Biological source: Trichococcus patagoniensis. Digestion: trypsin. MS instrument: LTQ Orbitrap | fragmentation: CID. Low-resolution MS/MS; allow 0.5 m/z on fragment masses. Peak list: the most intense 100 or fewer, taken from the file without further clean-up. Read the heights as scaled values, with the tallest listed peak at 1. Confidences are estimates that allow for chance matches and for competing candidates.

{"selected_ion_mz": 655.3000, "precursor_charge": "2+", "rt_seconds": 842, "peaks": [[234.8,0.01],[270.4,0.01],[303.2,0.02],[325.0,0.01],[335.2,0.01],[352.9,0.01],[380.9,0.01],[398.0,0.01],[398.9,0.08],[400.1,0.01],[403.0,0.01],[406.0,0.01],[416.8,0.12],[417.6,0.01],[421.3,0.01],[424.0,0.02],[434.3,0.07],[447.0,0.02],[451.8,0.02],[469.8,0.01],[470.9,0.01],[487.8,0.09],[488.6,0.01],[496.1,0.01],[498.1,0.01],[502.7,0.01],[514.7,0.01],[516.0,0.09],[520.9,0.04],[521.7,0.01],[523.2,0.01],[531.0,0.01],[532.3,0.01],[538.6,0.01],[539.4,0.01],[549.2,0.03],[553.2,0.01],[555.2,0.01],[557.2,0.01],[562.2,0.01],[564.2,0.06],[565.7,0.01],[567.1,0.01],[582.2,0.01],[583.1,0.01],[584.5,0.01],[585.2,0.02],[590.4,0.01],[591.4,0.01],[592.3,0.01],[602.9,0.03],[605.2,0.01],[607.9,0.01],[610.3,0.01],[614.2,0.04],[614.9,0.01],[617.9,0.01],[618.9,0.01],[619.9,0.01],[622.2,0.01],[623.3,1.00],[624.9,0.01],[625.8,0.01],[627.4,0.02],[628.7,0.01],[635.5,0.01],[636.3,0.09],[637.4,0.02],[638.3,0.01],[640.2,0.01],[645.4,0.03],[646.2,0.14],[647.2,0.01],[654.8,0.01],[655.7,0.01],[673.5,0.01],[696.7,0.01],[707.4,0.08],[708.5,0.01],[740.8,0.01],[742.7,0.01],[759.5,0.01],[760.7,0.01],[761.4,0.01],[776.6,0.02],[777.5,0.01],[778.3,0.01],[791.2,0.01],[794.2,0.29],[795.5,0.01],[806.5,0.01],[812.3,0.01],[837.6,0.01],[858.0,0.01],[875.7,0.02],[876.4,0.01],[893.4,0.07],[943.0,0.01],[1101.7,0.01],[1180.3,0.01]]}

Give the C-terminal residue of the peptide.
It is arginine (R).

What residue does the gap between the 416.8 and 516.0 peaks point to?
The residue mass of valine (V) is 99.1, which matches the gap of 99.2.

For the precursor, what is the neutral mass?
By the relation M = (m/z − 1.00728) × 2, M is 1308.585 Da.

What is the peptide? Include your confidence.
(pyro)-QASM(ox)VSASDMKR
How sure: 0.99

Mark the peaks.
- b4-H2O, 398.9
- b4, 416.8
- y3, 434.3
- b5, 516.0
- y9++, 520.9
- y4, 549.2
- y10++, 564.2
- b6-H2O, 585.2
- y5, 636.3
- y5 13C, 637.4
- parent-H2O++, 646.2
- y6, 707.4
- y6 13C, 708.5
- y7, 794.2
- y8, 893.4

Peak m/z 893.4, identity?
That's y8 at m/z 893.4, in other words the last 8 residues (VSASDMKR), charge 1+.

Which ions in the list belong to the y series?
y3, y4, y5, y6, y7, y8, y9 and y10.